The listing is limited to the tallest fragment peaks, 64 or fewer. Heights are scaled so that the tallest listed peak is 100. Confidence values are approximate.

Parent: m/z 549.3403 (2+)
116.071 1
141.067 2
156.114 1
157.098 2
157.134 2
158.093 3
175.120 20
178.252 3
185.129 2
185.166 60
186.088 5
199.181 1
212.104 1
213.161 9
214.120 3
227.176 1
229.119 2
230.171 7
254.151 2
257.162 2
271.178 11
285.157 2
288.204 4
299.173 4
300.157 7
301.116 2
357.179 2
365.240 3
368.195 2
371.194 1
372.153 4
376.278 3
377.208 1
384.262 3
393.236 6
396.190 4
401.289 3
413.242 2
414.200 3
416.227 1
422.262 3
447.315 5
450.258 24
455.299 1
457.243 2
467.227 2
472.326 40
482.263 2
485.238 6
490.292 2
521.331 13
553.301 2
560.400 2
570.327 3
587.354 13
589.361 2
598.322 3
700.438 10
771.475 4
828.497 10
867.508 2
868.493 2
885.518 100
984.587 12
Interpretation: LVGGALDALLR - 0.99
PTMs: none
Chemical formula: C49H88N14O14
Monoisotopic mass: 1096.6604 Da
Precursor mass error: +5.1 ppm
Share of listed intensity explained: 75%
Backbone bonds with an ion: 10 of 10
Source protein: 6,7-dimethyl-8-ribityllumazine synthase (ribH, B8FXB6)
Protein positions: 30-40
Species: Desulfitobacterium hafniense
Neutral mass: 1096.666 Da
Order taken from the database: none
Fragment assignments:
116.071 1 ?
141.067 2 ?
156.114 1 ?
157.098 2 VG internal
157.134 2 AL-CO internal
158.093 3 y1-NH3
175.120 20 y1
178.252 3 ?
185.129 2 AL internal
185.166 60 a2
186.088 5 GGA internal
199.181 1 LL-CO internal
212.104 1 ?
213.161 9 b2
214.120 3 VGG internal
227.176 1 LL internal
229.119 2 LD internal
230.171 7 ?
254.151 2 ?
257.162 2 ?
271.178 11 y2-NH3
285.157 2 VGGA internal
288.204 4 y2
299.173 4 GGAL internal
300.157 7 ALD internal
301.116 2 ?
357.179 2 GALD internal
365.240 3 ?
368.195 2 ?
371.194 1 ALDA internal
372.153 4 ?
376.278 3 ?
377.208 1 ?
384.262 3 y3-NH3
393.236 6 ?
396.190 4 ?
401.289 3 y3
413.242 2 LDAL internal
414.200 3 ?
416.227 1 ?
422.262 3 ?
447.315 5 ?
450.258 24 ?
455.299 1 y4-NH3
457.243 2 ?
467.227 2 ?
472.326 40 y4
482.263 2 ?
485.238 6 ?
490.292 2 ?
521.331 13 ?
553.301 2 ?
560.400 2 ?
570.327 3 y5-NH3
587.354 13 y5
589.361 2 ?
598.322 3 ?
700.438 10 y6
771.475 4 y7
828.497 10 y8
867.508 2 y9-H2O
868.493 2 y9-NH3
885.518 100 y9
984.587 12 y10

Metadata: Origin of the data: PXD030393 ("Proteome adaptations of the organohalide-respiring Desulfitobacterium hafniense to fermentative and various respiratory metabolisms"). The sample under study is from Desulfitobacterium hafniense DCB-2. Sample conditions: strain: DCB-2; material: cells; extract: OFF-Gel peptide fraction; fraction: 05. The protease here was trypsin. For these measurements the instrument was Orbitrap Fusion Lumos and fragmentation was done by HCD.